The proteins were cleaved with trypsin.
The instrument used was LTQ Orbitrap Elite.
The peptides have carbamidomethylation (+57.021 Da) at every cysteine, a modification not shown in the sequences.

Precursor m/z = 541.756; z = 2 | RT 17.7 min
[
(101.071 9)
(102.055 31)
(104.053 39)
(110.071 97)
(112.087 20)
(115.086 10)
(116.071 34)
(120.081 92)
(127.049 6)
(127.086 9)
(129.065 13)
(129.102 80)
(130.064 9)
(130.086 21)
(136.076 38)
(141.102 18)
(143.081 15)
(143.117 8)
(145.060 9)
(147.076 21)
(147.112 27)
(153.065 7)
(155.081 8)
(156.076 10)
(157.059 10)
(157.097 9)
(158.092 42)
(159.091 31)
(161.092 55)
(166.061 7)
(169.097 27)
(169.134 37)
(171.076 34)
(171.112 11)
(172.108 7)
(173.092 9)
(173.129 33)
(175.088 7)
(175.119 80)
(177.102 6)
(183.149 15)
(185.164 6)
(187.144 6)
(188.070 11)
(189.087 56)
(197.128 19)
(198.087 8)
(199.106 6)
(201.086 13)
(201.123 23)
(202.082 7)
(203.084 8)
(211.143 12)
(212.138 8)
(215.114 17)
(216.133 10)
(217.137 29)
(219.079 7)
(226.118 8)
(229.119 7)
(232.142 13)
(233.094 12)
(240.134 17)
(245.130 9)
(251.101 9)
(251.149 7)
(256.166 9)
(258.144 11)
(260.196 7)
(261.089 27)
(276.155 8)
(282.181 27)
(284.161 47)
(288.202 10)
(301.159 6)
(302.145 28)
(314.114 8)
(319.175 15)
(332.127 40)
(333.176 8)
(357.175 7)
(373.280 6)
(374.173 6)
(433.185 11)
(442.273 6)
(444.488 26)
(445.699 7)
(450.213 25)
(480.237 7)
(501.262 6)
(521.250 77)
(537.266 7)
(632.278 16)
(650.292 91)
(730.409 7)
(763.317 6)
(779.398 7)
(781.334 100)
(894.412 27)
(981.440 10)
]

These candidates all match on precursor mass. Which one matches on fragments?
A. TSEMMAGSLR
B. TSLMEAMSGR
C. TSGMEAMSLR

Answer: B
Matched b and y ion counts: 5 for A, 10 for B and 5 for C.

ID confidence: very high, 99%
Peaks accounted for: 102.055: imm(E), 104.053: imm(M), 112.087: imm(R-NH3), 158.092: y1-NH3, 161.092: a2, 171.076: b2-H2O, 175.119: y1, 189.087: b2, 215.114: y2-NH3, 232.142: y2, 284.161: b3-H2O, 301.159: y3-H2O, 302.145: y3-NH3, 319.175: y3, 332.127: MEA internal, 374.173: LME internal, 433.185: y4-NH3, 450.213: y4, 521.250: y5, 632.278: y6-H2O, 650.292: y6, 763.317: y7-H2O, 781.334: y7, 894.412: y8, 981.440: y9